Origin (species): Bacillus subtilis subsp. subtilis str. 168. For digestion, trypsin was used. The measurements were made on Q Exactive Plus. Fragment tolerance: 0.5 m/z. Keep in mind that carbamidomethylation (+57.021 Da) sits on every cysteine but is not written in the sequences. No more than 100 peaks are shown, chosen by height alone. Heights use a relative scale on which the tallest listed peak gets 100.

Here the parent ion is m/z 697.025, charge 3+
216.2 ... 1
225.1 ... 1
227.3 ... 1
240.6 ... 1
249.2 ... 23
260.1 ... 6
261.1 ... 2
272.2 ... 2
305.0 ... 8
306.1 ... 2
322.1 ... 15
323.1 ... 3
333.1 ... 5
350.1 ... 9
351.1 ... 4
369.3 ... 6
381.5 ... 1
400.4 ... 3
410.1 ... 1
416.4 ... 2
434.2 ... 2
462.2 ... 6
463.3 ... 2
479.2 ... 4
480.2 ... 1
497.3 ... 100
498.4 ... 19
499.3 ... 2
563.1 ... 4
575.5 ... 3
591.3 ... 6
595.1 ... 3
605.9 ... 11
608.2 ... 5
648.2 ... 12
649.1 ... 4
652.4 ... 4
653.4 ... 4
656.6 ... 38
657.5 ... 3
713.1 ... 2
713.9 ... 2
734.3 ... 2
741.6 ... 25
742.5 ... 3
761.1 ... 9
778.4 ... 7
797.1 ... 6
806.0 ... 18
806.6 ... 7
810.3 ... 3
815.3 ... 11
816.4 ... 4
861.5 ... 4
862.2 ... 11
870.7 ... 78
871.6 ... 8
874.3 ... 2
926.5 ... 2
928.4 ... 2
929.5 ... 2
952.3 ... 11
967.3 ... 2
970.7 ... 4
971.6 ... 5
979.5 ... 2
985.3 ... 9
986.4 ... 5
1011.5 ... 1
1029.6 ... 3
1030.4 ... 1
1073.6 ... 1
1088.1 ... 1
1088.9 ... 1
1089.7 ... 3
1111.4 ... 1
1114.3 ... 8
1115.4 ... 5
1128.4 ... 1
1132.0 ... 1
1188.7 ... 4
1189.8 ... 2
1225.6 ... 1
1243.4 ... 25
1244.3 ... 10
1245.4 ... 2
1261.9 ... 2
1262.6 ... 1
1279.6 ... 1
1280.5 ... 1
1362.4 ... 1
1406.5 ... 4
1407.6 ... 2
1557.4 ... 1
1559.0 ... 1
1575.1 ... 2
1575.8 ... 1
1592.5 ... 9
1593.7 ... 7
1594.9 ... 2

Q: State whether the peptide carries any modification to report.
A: No, there is none to report.

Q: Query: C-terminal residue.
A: K, that is, lysine.

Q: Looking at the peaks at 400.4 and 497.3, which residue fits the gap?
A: The peaks are 96.9 apart, matching proline (P) with residue mass 97.1.

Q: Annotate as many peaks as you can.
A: 400.4 -> y3; 497.3 -> y4; 249.2 -> y4++; 810.3 -> y7; 605.9 -> y11++; 656.6 -> y12++; 713.1 -> y13++; 741.6 -> y14++; 806.0 -> y15++; 870.7 -> y16++; 952.3 -> y17++; 350.1 -> b2; 479.2 -> b3; 608.2 -> b4; 778.4 -> b6; 1592.5 -> b14; 322.1 -> a2; 648.2 -> b5-NH3 or y12-NH3++; 480.2 -> b3 isotope; 498.4 -> y4 isotope; 1593.7 -> b14 isotope

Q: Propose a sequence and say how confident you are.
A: {"WYEEGITADTLVVDPPRK": "99%"}

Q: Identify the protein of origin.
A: 23S rRNA (uracil-C(5))-methyltransferase RlmCD (rlmCD, O31503), residues 375 to 392.

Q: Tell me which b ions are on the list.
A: b2, b3, b4, b6 and b14.

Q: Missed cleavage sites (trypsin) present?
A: Number missed: 1, directly after R17.